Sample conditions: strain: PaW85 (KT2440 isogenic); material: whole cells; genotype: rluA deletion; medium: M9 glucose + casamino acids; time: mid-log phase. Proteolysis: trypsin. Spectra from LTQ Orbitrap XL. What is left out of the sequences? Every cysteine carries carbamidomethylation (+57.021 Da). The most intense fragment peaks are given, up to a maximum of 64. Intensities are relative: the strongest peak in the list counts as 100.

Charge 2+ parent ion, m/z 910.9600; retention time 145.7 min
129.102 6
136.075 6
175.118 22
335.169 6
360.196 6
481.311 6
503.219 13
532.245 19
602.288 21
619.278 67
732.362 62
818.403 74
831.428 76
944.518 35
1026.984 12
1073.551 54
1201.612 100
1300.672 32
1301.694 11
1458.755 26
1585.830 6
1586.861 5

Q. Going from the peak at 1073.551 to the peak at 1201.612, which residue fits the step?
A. The interval measures 128.061 and matches glutamine (Q), residue mass 128.059.

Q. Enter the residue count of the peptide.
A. The peptide has 18 residues.

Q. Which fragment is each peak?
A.
  136.075 imm Y
  175.118 y1
  360.196 y3
  503.219 b6-H2O
  532.245 y5
  602.288 b7-H2O
  619.278 y6
  732.362 y7
  831.428 y8
  944.518 y9
  1073.551 y10
  1201.612 y11
  1300.672 y12
  1458.755 y14

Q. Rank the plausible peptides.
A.
1) AAGYGTVQEIVISGDNAR: 99%

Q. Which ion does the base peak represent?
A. m/z 1201.612, ion y11, the last 11 residues (QEIVISGDNAR), charge 1+.